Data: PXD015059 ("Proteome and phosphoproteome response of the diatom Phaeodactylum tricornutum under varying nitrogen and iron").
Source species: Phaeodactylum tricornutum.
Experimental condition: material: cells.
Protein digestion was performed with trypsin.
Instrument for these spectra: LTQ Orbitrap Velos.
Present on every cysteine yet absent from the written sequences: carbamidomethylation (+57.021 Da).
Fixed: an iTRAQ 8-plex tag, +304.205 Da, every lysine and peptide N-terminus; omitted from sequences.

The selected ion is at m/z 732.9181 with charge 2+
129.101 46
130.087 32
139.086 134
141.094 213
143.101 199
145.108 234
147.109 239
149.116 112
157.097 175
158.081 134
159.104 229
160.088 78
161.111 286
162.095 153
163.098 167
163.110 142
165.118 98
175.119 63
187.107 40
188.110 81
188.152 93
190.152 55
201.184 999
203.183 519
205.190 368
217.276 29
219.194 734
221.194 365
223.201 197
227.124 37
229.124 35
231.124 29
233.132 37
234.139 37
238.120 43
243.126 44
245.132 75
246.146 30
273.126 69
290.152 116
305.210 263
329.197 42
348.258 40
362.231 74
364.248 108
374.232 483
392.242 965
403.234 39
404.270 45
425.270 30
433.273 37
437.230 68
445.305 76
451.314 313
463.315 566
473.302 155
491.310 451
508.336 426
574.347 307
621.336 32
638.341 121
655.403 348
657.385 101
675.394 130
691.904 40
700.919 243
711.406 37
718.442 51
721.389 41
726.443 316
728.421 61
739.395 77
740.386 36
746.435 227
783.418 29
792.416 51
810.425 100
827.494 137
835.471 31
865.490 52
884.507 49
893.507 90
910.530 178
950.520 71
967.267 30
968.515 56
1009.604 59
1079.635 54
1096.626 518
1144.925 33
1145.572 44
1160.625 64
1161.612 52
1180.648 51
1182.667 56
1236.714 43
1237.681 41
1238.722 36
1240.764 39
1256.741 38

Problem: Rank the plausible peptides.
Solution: SVM[+15.9949]TAFGK (prob. 99%)

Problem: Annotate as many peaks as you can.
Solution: 305.210 (whole tag); 364.248 (a1); 392.242 (b1); 451.314 (y1); 463.315 (a2); 473.302 (b2-18); 491.310 (b2); 508.336 (y2); 574.347 (b3-64); 638.341 (b3); 655.403 (y3); 675.394 (b4-64); 700.919 (p-64^2); 721.389 (b4-18); 726.443 (y4); 739.395 (b4); 746.435 (b5-64); 792.416 (b5-18); 810.425 (b5); 827.494 (y5); 910.530 (y6-64); 950.520 (b7-64)

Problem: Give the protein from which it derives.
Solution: Alanine--tRNA ligase (PHATRDRAFT_47999, B7G5M3), residues 872 to 879.

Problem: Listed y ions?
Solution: y1, y2, y3, y4 and y5.

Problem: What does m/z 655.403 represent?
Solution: The peak at m/z 655.403 is the ion y3, which here means the last 3 residues (FGK), charge 1+.